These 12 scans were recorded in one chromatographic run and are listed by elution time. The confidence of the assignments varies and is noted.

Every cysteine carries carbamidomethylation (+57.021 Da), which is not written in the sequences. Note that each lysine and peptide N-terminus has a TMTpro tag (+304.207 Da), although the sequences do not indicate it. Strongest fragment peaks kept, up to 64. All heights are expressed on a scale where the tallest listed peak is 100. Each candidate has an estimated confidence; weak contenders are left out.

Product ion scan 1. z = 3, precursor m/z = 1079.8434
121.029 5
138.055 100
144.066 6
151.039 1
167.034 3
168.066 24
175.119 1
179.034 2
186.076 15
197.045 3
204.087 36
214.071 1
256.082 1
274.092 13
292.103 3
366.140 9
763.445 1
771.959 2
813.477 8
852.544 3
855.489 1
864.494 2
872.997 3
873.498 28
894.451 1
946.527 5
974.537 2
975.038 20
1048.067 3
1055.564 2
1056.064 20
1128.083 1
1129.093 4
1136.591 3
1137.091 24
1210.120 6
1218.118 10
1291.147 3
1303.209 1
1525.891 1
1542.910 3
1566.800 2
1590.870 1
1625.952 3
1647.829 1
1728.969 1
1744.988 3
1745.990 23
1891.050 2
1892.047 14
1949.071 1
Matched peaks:
HexNAc fragment oxonium 138.06
HexNAc oxonium 204.09
Y1++ 873.50
HexNAc-2H2O oxonium 168.07
Y4++ 1137.09
Y1 1745.99
Y3++ 1056.06
Y2++ 975.04
HexNAc-H2O oxonium 186.08
Y1+Fuc 1892.05
NeuAc-H2O oxonium 274.09
Y5++ 1218.12
HexHexNAc oxonium 366.14
HexNAc fragment oxonium 144.07
Y1+Fuc++ 946.53
Y2+Fuc++ 1048.07
NeuAc oxonium 292.10
b2 852.54
Y0 1542.91
Y0++ 771.96
Y2 1949.07
y1 175.12
Candidates, best first: {"KDN(+1694.60)TTVTR": "90%"}
Chemical formula: C118[13C]14H223N19[15N]4O68; Precursor error: +1.0 ppm; Intensity explained: 84%; Backbone bonds with an ion: 2 of 7; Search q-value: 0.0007; Protein's organism: Homo sapiens

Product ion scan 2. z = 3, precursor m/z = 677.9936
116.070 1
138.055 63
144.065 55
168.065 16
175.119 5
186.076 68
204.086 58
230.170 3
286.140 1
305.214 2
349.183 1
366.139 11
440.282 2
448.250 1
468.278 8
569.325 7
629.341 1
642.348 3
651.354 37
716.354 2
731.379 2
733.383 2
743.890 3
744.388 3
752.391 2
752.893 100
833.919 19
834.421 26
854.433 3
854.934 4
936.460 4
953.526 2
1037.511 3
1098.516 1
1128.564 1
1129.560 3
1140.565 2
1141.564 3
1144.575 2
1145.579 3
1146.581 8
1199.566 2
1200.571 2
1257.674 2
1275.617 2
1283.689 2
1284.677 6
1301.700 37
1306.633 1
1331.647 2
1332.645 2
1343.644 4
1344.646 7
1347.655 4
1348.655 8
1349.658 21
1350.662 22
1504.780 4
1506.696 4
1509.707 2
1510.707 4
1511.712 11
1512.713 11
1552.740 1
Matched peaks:
Y1++ 752.89
HexNAc-H2O oxonium 186.08
HexNAc fragment oxonium 138.06
HexNAc oxonium 204.09
HexNAc fragment oxonium 144.07
Y0++ 651.35
Y0 1301.70
HexNAc-2H2O oxonium 168.07
HexHexNAc oxonium 366.14
b1 468.28
b2 569.33
y1 175.12
Y1 1504.78
intact tag 305.21
y7-NH3 716.35
y7 733.38
a1 440.28
b6 953.53
int TPS 286.14
y3 349.18
y4 448.25
Candidates, best first: {"YTPSTVSSR + O-linked sugar of composition HexNAc2Hex2 (+730.264 Da) (site open)": "90%"}

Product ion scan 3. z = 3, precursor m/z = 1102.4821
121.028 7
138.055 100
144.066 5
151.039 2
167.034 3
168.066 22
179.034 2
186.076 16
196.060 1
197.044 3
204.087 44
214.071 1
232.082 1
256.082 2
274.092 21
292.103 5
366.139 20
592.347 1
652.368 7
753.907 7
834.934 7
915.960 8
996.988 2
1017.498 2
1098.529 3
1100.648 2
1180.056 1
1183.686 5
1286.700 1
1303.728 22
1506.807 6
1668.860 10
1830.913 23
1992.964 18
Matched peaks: -
Candidates, best first: no confident match

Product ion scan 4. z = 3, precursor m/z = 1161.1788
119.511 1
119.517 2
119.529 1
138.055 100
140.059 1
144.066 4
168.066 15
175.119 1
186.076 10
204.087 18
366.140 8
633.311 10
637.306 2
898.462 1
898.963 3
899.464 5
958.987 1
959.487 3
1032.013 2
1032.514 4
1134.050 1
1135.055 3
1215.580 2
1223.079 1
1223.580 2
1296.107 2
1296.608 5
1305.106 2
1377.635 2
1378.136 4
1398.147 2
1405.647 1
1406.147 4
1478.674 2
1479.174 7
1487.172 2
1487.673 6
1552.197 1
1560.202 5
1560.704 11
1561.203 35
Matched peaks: -
Candidates, best first: not identified

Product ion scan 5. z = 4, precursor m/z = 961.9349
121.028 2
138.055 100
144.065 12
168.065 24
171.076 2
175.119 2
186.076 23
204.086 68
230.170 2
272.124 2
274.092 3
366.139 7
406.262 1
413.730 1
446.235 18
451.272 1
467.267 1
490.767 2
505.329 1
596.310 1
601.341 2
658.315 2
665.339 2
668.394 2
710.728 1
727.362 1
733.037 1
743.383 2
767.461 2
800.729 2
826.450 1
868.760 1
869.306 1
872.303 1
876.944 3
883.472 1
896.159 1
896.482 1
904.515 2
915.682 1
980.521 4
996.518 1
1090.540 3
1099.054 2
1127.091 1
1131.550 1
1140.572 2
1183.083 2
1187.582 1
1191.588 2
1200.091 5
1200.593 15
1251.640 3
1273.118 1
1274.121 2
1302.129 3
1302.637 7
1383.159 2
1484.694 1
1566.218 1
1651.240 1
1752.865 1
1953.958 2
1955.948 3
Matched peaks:
HexNAc fragment oxonium 138.06
HexNAc oxonium 204.09
HexNAc-2H2O oxonium 168.07
HexNAc-H2O oxonium 186.08
y4 446.24
Y1++ iso1 1200.59
HexNAc fragment oxonium 144.07
HexHexNAc oxonium 366.14
Y1++ 1200.09
y1 175.12
b4 767.46
y6 658.32
b3 668.39
b5 904.52
int PSS 272.12
b1 406.26
b2 505.33
Y1+Fuc++ 1273.12
Candidates, best first: {"TVYVHAN(+1647.61)QTGYPDPSSR via the M+1 peak": "90%"}
Chemical formula: C154[13C]7H252N30[15N]2O75; Intensity explained: 77%; Backbone bonds with an ion: 8 of 16; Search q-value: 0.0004; Protein's organism: Homo sapiens

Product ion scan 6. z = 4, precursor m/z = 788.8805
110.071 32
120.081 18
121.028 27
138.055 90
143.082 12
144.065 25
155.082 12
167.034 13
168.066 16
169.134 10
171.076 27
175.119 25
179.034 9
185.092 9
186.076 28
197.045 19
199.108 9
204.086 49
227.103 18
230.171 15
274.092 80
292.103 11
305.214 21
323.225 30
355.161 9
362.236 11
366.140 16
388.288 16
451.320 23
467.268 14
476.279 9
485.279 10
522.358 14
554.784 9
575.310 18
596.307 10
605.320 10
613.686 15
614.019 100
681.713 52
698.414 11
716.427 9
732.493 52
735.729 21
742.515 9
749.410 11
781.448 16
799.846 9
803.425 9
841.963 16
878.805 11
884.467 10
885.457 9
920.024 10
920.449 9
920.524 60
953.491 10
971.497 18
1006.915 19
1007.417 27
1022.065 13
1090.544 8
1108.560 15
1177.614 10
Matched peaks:
Y0+++ 614.02
HexNAc fragment oxonium 138.06
NeuAc-H2O oxonium 274.09
Y0++ 920.52
y4 732.49
Y1+++ 681.71
HexNAc oxonium 204.09
immonium H 110.07
HexNAc-H2O oxonium 186.08
HexNAc fragment oxonium 144.07
y1 451.32
intact tag 305.21
b6 971.50
HexHexNAc oxonium 366.14
HexNAc-2H2O oxonium 168.07
b7 1108.56
y2 522.36
Y1++ 1022.07
NeuAc oxonium 292.10
b5 884.47
b6-H2O 953.49
b7++ 554.78
b7-H2O 1090.54
Candidates, best first: {"EYSTVSHPIAK, carrying O-linked sugar of composition HexNAc2Hex2NeuAc2 (+1312.455 Da) at an undetermined site": "90%"}

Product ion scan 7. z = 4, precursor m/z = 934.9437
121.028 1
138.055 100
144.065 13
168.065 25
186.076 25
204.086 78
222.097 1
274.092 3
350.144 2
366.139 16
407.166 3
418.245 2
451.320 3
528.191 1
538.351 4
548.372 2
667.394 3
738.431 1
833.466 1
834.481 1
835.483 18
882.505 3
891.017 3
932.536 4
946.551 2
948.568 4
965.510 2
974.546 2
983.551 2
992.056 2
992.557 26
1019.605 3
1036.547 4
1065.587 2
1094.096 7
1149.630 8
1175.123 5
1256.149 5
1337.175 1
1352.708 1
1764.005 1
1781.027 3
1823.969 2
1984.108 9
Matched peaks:
HexNAc fragment oxonium 138.06
HexNAc oxonium 204.09
Y1++ 992.56
HexNAc-2H2O oxonium 168.07
HexNAc-H2O oxonium 186.08
y5 835.48
HexHexNAc oxonium 366.14
HexNAc fragment oxonium 144.07
Y1 1984.11
Y2++ 1094.10
Y3++ 1175.12
Y4++ 1256.15
y2 538.35
y6 948.57
Y0++ 891.02
y7 1019.61
y1 451.32
y3 667.39
Y0 1781.03
y5++ 418.25
b6 946.55
Y1+Fuc++ 1065.59
Y5++ 1337.18
Hex2HexNAc oxonium 528.19
y4 738.43
b5 833.47
Candidates, best first: {"NETLALPAESK carrying about 1956 Da of N-glycan of unsettled composition": "90%"}

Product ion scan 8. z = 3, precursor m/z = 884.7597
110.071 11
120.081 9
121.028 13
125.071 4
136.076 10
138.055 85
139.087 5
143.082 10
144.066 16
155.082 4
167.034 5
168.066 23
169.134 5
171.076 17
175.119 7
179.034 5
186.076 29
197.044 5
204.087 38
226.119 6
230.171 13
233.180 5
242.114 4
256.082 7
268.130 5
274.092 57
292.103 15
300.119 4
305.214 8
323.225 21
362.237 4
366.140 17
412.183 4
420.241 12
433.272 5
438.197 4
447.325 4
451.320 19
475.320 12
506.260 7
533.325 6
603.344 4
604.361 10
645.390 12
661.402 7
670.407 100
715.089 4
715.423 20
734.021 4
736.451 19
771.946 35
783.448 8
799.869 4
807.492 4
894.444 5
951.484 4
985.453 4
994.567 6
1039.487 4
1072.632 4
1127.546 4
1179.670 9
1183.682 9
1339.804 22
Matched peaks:
Y0++ 670.41
HexNAc fragment oxonium 138.06
NeuAc-H2O oxonium 274.09
HexNAc oxonium 204.09
Y1++ 771.95
HexNAc-H2O oxonium 186.08
HexNAc-2H2O oxonium 168.07
Y0 1339.80
y4 736.45
y1 451.32
HexHexNAc oxonium 366.14
HexNAc fragment oxonium 144.07
NeuAc oxonium 292.10
b1 420.24
b3 604.36
intact tag 305.21
b2 533.33
y5 807.49
Candidates, best first: {"DLAPTSK plus O-linked sugar of composition HexNAc2Hex2NeuAc2 (+1312.455 Da), site not determined": "90%"}

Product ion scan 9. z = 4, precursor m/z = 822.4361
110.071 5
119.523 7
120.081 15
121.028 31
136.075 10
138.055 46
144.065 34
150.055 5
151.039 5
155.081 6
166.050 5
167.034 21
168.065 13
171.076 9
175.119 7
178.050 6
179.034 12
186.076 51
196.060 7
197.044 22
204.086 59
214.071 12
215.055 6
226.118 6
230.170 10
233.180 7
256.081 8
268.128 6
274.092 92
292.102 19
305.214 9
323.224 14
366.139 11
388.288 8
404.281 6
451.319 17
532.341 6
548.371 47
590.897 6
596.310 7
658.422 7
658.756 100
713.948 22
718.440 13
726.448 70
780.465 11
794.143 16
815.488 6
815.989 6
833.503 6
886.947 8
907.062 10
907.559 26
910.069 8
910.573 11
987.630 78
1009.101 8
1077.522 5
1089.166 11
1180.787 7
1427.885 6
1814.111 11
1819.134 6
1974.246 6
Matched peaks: -
Candidates, best first: unassigned

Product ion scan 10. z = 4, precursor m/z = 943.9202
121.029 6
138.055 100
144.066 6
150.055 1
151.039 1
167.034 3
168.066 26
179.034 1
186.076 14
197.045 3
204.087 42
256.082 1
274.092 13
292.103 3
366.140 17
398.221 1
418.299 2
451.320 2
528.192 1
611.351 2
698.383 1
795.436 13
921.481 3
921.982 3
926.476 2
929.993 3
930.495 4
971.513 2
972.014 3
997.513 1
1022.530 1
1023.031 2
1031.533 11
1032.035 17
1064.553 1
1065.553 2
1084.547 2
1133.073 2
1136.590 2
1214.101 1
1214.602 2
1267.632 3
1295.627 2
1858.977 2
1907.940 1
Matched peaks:
HexNAc fragment oxonium 138.06
HexNAc oxonium 204.09
HexNAc-2H2O oxonium 168.07
HexHexNAc oxonium 366.14
Y1++ iso1 1032.04
HexNAc-H2O oxonium 186.08
y4 795.44
NeuAc-H2O oxonium 274.09
Y1++ 1031.53
HexNAc fragment oxonium 144.07
Y0++ iso1 930.50
NeuAc oxonium 292.10
Y0++ 929.99
Y2++ 1133.07
y5 926.48
Y3++ iso1 1214.60
b1 418.30
Y0 1858.98
y1 451.32
y7 1084.55
y2 611.35
b7 iso1 1065.55
b7 1064.55
y4++ 398.22
y6 997.51
Y3++ 1214.10
Hex2HexNAc oxonium 528.19
y3 698.38
Candidates, best first: {"LGN(+1913.68)WSAMPSCK": "90%"}
Chemical formula: C142[13C]14H252N22[15N]4O75S2; Precursor error: +0.5 ppm; Intensity explained: 88%; Backbone bonds with an ion: 8 of 10; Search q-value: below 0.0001; Protein's organism: Homo sapiens

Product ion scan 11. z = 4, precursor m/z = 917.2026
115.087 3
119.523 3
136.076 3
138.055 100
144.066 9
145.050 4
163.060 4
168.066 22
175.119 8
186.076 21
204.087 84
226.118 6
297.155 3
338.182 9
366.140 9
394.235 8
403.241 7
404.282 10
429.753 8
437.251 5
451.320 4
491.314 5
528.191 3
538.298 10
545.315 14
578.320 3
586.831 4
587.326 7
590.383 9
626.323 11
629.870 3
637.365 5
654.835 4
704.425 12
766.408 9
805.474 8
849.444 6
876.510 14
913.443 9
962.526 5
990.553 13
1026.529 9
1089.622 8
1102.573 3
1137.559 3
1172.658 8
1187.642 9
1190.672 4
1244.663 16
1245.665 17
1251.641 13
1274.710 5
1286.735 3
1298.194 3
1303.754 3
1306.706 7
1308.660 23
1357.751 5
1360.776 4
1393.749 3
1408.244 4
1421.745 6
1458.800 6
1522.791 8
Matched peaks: -
Candidates, best first: no confident match

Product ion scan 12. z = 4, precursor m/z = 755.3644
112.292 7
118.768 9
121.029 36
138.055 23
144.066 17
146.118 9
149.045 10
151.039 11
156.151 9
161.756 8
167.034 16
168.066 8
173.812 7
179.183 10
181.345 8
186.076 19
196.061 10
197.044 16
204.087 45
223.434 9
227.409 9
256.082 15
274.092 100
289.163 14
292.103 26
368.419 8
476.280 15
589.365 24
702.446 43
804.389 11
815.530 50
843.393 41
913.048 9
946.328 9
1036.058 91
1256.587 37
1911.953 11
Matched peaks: -
Candidates, best first: no confident match

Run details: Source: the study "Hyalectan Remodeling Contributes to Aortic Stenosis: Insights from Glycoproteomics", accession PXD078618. The sample originates from Homo sapiens. Recorded for this sample: material: aortic valve leaflet; extract: guanidine HCl extract, glycopeptide enriched (HILIC-Z); multiplexed groups: control valve, noncalcified and calcified regions of diseased valve, pooled reference. Proteolysis: trypsin. Run on Orbitrap Ascend, fragmented with HCD.